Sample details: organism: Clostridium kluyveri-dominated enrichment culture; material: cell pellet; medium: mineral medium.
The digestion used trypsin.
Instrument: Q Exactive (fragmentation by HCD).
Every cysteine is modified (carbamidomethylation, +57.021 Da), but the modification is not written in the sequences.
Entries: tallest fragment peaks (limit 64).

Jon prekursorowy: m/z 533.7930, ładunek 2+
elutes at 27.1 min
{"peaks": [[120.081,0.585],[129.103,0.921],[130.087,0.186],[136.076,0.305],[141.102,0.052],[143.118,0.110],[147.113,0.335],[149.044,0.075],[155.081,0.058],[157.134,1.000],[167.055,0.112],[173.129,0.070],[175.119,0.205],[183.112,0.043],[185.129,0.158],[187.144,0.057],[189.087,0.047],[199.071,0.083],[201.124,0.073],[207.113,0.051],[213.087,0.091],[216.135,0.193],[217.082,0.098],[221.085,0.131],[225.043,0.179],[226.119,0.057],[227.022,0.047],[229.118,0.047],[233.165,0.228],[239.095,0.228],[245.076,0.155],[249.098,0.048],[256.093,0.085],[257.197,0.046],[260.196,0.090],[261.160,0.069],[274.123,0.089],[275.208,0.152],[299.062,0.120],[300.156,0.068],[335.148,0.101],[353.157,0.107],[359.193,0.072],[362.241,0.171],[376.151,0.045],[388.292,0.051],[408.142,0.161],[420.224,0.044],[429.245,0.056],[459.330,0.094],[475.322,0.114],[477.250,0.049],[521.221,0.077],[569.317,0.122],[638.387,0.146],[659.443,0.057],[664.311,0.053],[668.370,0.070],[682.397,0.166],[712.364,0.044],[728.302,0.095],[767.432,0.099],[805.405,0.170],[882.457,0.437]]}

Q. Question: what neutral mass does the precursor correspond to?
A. The expression (m/z − 1.00728) × 2 evaluates to 1065.571 Da.

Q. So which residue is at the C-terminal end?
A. Lysine [K].

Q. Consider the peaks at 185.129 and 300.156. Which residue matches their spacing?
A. It works out to 115.027, which fits aspartate (D) (residue mass 115.027).

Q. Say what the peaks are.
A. y1 at 147.113, y2 at 275.208, y3 at 362.241, y4 at 475.322, y5 at 638.387, y6 at 767.432, y7 at 882.457, b2 at 185.129, b3 at 300.156, y1-H2O at 129.103, y1-NH3 at 130.087, y2-H2O at 257.197, a2 at 157.134, internal DEY at 408.142, internal IDEY at 521.221, imm. Y at 136.076

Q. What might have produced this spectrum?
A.
* AIDEYLSKK [99%]

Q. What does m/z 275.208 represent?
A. The peak at m/z 275.208 is y2: the last 2 residues (KK), charge 1+.

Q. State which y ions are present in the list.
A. y1, y2, y3, y4, y5, y6 and y7.

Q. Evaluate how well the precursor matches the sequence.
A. With a calculated m/z of 533.7926, the error comes to +0.8 ppm.

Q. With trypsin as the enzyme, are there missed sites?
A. Yes: after K8 (1 in all).